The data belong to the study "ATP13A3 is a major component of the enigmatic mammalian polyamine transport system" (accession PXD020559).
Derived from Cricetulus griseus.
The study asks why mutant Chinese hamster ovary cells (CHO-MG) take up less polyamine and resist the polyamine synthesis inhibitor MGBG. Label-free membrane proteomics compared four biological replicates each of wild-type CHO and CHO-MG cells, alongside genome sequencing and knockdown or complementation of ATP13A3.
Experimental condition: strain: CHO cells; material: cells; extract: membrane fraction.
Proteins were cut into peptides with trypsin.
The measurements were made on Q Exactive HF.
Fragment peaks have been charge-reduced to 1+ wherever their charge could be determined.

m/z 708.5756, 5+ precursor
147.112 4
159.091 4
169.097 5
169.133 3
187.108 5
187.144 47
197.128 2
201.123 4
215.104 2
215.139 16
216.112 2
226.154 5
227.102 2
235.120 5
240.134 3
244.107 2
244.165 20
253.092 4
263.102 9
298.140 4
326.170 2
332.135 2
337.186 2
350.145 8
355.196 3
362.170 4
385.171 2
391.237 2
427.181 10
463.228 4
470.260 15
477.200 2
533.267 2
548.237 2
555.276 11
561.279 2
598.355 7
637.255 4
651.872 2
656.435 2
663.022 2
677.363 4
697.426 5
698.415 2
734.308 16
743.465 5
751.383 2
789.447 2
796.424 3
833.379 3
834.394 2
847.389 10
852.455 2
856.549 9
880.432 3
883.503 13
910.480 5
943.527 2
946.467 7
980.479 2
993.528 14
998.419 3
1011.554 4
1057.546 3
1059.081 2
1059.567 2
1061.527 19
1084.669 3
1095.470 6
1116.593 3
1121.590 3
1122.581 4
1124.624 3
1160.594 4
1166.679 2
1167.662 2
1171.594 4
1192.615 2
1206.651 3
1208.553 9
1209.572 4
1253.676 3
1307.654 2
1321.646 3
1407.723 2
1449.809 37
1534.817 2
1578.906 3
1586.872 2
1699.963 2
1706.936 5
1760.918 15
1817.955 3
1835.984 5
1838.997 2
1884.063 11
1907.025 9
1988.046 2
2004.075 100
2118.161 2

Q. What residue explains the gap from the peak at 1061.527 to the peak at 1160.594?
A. The residue matching the gap of 99.067 is valine (V), residue mass 99.068.

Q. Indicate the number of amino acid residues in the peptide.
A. Its length is 31 residues.

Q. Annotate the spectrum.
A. 147.112 y1, 159.091 Imm-W, 169.097 internal PA, 187.108 y3++, 187.144 a2, 197.128 b2-H2O, 215.104 internal DV, 215.139 b2, 226.154 y2-H2O, 227.102 internal PE, 235.120 internal PH, 244.165 y2, 253.092 internal HD, 263.102 internal FD, 298.140 internal PAE, 326.170 internal DIP, 350.145 internal PHD, 355.196 y3-H2O, 362.170 internal DVF, 385.171 internal DPTA, 427.181 internal PAEE, 463.228 internal LPHD, 470.260 y4, 477.200 internal DVFD, 555.276 internal PAEEK, 598.355 y5, 677.363 b6, 697.426 y6, 789.447 y13++, 883.503 y7, 993.528 y17-H2O++, 1011.554 y8, 1059.081 y18++, 1061.527 b10, 1116.593 y19++, 1160.594 b11, 1253.676 y10, 1307.654 b12, 1449.809 y12, 1706.936 y14, 1817.955 y15-H2O, 1835.984 y15, 1907.025 y16, 2004.075 y17

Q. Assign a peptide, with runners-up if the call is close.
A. TILPHDPTADVFDIPAEEKPVEIQWVKPEPK
Confidence: very strong
Competing matches: none

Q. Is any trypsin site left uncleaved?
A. Zero missed sites.

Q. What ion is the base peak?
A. That peak, m/z 2004.075, is y17: the last 17 residues (PAEEKPVEIQWVKPEPK), charge 1+.

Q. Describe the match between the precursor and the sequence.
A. Calc. m/z 708.5752, error +0.6 ppm.